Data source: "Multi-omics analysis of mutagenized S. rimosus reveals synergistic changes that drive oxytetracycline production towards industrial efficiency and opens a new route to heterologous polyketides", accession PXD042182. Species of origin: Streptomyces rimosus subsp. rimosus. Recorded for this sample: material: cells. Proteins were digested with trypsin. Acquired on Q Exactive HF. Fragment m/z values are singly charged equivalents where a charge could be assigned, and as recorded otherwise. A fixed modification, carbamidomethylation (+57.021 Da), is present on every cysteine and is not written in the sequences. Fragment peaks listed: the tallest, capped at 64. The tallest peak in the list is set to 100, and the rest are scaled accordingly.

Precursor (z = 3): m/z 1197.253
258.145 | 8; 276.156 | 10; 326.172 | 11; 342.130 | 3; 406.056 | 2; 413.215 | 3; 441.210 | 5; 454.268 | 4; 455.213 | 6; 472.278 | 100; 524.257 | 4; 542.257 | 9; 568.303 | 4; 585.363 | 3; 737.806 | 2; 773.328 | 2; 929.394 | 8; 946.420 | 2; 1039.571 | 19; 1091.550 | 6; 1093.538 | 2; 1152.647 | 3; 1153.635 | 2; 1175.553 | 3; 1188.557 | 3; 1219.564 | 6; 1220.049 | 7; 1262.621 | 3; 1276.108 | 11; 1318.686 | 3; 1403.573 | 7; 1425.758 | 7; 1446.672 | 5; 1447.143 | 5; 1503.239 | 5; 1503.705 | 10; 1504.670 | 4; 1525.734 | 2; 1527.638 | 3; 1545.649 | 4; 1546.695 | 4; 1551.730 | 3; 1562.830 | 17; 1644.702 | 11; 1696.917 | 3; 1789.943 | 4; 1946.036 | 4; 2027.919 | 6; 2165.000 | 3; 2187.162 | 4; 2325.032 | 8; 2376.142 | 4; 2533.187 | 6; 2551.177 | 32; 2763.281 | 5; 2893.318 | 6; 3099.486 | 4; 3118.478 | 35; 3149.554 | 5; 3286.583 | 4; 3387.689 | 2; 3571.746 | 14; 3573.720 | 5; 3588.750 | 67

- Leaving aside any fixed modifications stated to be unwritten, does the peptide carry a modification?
  Nope.

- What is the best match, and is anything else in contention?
  TTTHTGGGTDTGGGSDAAVGVGAVHCLLPDELIPVEK
Confidence: 99%
Alternative assignments: nothing close

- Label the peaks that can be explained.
  276.156,y2
472.278,y4
585.363,y5
1039.571,y9
1152.647,y10
1425.758,y12
1562.830,y13
1789.943,y16
1946.036,y18
2187.162,y21
3149.554,y33
3286.583,y34
3387.689,y35
441.210,b4
542.257,b5
929.394,b10
1403.573,b16
737.806,b17²⁺
1545.649,b18
773.328,b18²⁺
1644.702,b19
2027.919,b24
2165.000,b25
2325.032,b26
1219.564,b27²⁺
2551.177,b28
1276.108,b28²⁺
2763.281,b30
1446.672,b31²⁺
3118.478,b33
258.145,y2-H2O
454.268,y4-H2O
1527.638,b18-H2O
2533.187,b28-H2O
413.215,a4
326.172,int. LPD
342.130,int. PDE
455.213,int. LPDE
568.303,int. PDELI

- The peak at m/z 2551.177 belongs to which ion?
  The peak at m/z 2551.177 is b28: the first 28 residues (TTTHTGGGTDTGGGSDAAVGVGAVHCLL), charge 1+.

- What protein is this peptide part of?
  3-oxoacyl-[acyl-carrier-protein] synthase 3 (fabH1, A0ABY3YY91), residues 2 to 38.